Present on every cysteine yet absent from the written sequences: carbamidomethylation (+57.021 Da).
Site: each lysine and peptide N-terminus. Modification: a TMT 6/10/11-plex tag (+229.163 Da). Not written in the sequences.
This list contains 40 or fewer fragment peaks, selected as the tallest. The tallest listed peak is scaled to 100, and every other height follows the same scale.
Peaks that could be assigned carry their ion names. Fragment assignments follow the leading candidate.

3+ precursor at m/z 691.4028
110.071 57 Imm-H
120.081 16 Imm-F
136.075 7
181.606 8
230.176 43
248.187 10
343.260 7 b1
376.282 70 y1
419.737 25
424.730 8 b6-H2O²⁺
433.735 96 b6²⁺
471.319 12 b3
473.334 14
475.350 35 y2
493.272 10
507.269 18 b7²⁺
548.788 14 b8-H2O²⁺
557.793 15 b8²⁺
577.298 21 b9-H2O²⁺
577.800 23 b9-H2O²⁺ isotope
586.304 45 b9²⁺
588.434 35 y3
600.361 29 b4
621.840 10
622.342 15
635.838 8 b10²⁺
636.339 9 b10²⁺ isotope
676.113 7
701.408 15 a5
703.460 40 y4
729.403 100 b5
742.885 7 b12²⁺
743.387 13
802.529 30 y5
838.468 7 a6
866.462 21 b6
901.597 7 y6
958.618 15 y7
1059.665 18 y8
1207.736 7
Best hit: IGAEEHFTGVVDLVK
Estimated confidence: near certain
Calculated monoisotopic mass: 2071.1719 Da
Precursor mass error: +7.1 ppm
Cleavages seen: 13 of 14
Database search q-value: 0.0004
Source protein: Elongation factor G (fusA, P0A6N0)
Organism: Escherichia coli
Neutral mass: 2071.187 Da

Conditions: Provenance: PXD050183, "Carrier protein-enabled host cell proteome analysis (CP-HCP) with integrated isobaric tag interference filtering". The sample comes from Escherichia coli. Conditions of this sample: strain: DH5-alpha; material: cell lysate digest; medium: LB broth. The protein sample was treated with trypsin for digestion. Setup: Orbitrap Fusion, HCD.